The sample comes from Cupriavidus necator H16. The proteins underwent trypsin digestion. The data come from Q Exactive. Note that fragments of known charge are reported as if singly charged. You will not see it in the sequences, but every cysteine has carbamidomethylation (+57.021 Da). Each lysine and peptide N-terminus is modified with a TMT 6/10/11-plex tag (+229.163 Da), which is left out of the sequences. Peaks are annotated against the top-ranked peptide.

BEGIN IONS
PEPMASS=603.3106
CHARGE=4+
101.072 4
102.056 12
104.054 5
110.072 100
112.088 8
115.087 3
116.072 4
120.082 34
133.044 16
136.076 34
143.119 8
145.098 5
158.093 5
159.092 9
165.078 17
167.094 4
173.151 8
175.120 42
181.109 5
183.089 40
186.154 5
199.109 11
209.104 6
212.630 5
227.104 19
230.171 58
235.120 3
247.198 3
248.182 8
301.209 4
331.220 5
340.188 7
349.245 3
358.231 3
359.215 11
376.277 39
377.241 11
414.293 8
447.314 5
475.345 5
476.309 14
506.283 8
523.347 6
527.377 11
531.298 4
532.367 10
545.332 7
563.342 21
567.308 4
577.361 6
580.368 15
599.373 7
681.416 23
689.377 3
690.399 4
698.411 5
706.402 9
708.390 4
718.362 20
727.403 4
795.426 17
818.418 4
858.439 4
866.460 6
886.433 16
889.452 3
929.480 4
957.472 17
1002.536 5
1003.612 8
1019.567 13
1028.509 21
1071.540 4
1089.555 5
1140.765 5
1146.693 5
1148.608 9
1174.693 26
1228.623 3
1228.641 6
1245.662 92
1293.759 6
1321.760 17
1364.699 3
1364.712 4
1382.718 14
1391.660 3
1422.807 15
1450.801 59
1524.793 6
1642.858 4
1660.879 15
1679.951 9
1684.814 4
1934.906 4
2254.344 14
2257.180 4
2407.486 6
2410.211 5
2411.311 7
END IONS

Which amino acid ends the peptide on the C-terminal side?
R, arginine.

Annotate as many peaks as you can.
175.120 y1, 331.220 y2, 577.361 y4, 706.402 y5, 1019.567 y8, 1148.608 y9, 1245.662 y10, 1382.718 y11, 1524.793 y13, 1684.814 y14, 1934.906 y16, 377.241 b1, 476.309 b2, 563.342 b3, 886.433 b5, 957.472 b6, 1028.509 b7, 1391.660 b10, 158.093 y1-NH3, 689.377 y5-NH3, 818.418 y6-NH3, 889.452 y7-NH3, 1002.536 y8-NH3, 1228.623 y10-NH3, 1364.712 y11-H2O, 545.332 b3-H2O, 708.390 b4-H2O, 349.245 a1, 858.439 a5, 929.480 a6, 2410.211 precursor, 181.109 internal AH-CO, 199.109 internal PE-CO, 209.104 internal AH, 227.104 internal PE, 235.120 internal HP, 340.188 internal PEL, 102.056 immonium E, 110.072 immonium H, 112.088 immonium R-NH3, 120.082 immonium F, 133.044 immonium C(cam), 136.076 immonium Y, 230.171 whole tag

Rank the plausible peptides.
FVSYCAAHPELAEEFVRR (confidence 99%)

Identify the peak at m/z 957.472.
Ion b6 is the peak at m/z 957.472: the first 6 residues (FVSYCA), charge 1+.

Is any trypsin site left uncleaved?
Missed after R17; count 1.

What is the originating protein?
Transketolase, chromosomal (cbbTC, P21725), residues 317 to 334; it is shared, with other genes numbering 1.

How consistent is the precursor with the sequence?
m/z calculated: 603.3098. Resulting error: +1.3 ppm.